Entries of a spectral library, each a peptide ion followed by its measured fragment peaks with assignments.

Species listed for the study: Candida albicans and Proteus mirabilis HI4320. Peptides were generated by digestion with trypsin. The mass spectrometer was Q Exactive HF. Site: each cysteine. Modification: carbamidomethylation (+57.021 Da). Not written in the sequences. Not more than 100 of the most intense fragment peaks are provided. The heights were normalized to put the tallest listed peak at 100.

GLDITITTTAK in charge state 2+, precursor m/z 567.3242
810.953 = 8
735.423 = 26 y7
634.378 = 13 y6
521.297 = 13 y5
420.243 = 15 y4
319.200 = 11 y3
286.140 = 40 b3
282.408 = 9
268.127 = 10 b3-H2O
218.149 = 13 y2
215.139 = 27 int(IT)
201.124 = 39 y2-NH3
197.130 = 10 int(IT-H2O)
187.144 = 14 int(IT-CO)
185.091 = 18
175.119 = 16
171.113 = 55 b2
159.092 = 14
147.113 = 20 y1
143.118 = 100 a2
136.076 = 37
134.124 = 7
130.086 = 12 y1-NH3
129.103 = 26 y1-H2O
120.081 = 25
Conf.: 0.99

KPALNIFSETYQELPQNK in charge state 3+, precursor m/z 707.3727
1264.648 = 2 b11
1101.595 = 9 b10
1088.648 = 3
1083.583 = 9 b10-H2O
1019.520 = 4 y8
1000.547 = 7 b9
941.574 = 6
871.512 = 5 b8
856.450 = 7 y7
839.428 = 10 y7-NH3
838.433 = 3 y7-H2O
828.493 = 18
784.473 = 11 b7
771.475 = 2
728.393 = 12 y6
710.382 = 3 y6-H2O
672.402 = 5
655.382 = 4
637.403 = 23 b6
620.380 = 2 b6-NH3
609.412 = 5 a6
599.353 = 16 y5
583.325 = 3
581.340 = 3
544.345 = 5
524.320 = 11 b5
509.311 = 8 int(PALNI)
507.294 = 5 b5-NH3
492.280 = 2
486.267 = 100 y4
481.315 = 4
474.200 = 5
469.242 = 12 y4-NH3
468.256 = 7 y4-H2O
457.170 = 4
452.223 = 3
451.230 = 11
447.191 = 2
431.263 = 6
429.174 = 5
421.173 = 5 int(YQE)
410.281 = 4 b4
399.197 = 3
396.224 = 11 int(PALN)
393.178 = 2 int(TYQ)
389.215 = 6 y3
372.188 = 11 y3-NH3
371.200 = 8
370.138 = 3
360.154 = 5
358.175 = 5
353.183 = 3
341.144 = 7
340.162 = 14 int(PQN)
327.130 = 4
318.131 = 3 int(SET)
310.103 = 6
309.120 = 3
300.119 = 9 int(SET-H2O)
299.172 = 3 int(ALN)
297.192 = 2 b3
293.077 = 3
292.129 = 9 int(YQ)
292.092 = 5
285.157 = 4
282.181 = 6 int(PAL)
279.182 = 3 b3-H2O
265.118 = 3 int(TY)
261.156 = 33 y2
258.109 = 8 int(QE)
244.129 = 5 y2-NH3
243.143 = 4 y2-H2O
241.082 = 4
240.098 = 3 int(QE-H2O)
237.123 = 11 int(TY-CO)
235.108 = 4 int(FS)
233.165 = 3
230.113 = 2 int(QE-CO)
228.135 = 7 int(LN)
226.155 = 3 b2
226.119 = 31 int(PQ)
217.078 = 4
215.139 = 2
213.087 = 10
212.103 = 10
209.092 = 5
200.140 = 7 int(LN-CO)
198.124 = 5 int(PQ-CO)
195.077 = 10
189.087 = 3
185.092 = 3
184.108 = 3
181.097 = 5
169.097 = 6 int(PA)
147.113 = 5 y1
141.102 = 3 int(PA-CO)
136.076 = 58 immonium Y
130.087 = 4 y1-NH3
129.102 = 20 y1-H2O
120.081 = 38 immonium F
Conf.: 0.99

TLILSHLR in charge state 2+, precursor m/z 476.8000
789.431 = 4
738.462 = 34 y6
725.419 = 5
707.370 = 6
701.435 = 4
652.361 = 4
628.365 = 8
625.379 = 42 y5
608.356 = 6 y5-NH3
564.362 = 3
545.331 = 5
530.229 = 17
512.294 = 31 y4
503.283 = 8
495.260 = 3
488.310 = 4
471.278 = 3
467.238 = 3
466.228 = 16
451.270 = 3 int(ILSH)
446.263 = 7
433.172 = 4
425.260 = 4 y3
408.233 = 6 y3-NH3
406.145 = 3
375.224 = 5
369.176 = 7
359.241 = 4
357.216 = 4
344.163 = 8
338.184 = 7 int(LSH)
328.225 = 3 b3
288.205 = 7 y2
286.139 = 4
282.120 = 4
271.177 = 5 y2-NH3
262.121 = 4
261.125 = 3
260.197 = 35
258.109 = 9
246.181 = 14
245.095 = 18
242.185 = 4
239.114 = 5
233.128 = 6
225.099 = 10
223.155 = 7
219.118 = 6
216.477 = 5
215.139 = 31 b2
201.123 = 6
201.088 = 4
199.180 = 9
187.163 = 5
187.144 = 100 a2
187.071 = 4
183.113 = 5
181.097 = 8
178.134 = 5
177.102 = 5
175.119 = 24 y1
169.134 = 4
158.092 = 4 y1-NH3
156.113 = 3
153.102 = 5
147.113 = 43
147.044 = 4
143.117 = 6
142.123 = 3
136.087 = 4
136.076 = 51
130.086 = 32
129.111 = 3
129.102 = 34
129.066 = 6
120.081 = 41
Conf.: 0.99